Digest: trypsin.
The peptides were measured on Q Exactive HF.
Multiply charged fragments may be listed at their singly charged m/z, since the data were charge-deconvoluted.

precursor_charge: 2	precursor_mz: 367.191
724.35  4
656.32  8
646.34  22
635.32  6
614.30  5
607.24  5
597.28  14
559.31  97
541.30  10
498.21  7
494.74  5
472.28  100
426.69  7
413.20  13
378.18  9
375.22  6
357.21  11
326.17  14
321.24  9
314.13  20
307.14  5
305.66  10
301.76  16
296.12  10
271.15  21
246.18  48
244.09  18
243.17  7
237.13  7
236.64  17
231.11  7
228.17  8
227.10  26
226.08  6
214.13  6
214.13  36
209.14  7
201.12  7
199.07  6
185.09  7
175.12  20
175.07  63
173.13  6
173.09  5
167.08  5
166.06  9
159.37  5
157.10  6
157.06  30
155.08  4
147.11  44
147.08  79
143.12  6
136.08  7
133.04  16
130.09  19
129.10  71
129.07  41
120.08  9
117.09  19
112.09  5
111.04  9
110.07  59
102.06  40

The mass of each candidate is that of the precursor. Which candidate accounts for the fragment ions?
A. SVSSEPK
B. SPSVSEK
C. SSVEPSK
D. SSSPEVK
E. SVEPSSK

Candidate D: SSSPEVK.

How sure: secure
Ion assignments: 102.06 -> immonium E | 129.10 -> y1-H2O | 130.09 -> y1-NH3 | 147.08 -> a2 | 147.11 -> y1 | 157.06 -> b2-H2O | 157.10 -> internal SP-CO | 167.08 -> internal SP-H2O | 175.07 -> b2 | 185.09 -> internal SP | 227.10 -> internal PE | 228.17 -> y2-H2O | 236.64 -> y4 2+ | 244.09 -> b3-H2O | 246.18 -> y2 | 271.15 -> y5-H2O 2+ | 296.12 -> internal SPE-H2O | 314.13 -> internal SPE | 326.17 -> internal PEV | 357.21 -> y3-H2O | 375.22 -> y3 | 413.20 -> internal SPEV | 472.28 -> y4 | 541.30 -> y5-H2O | 559.31 -> y5 | 646.34 -> y6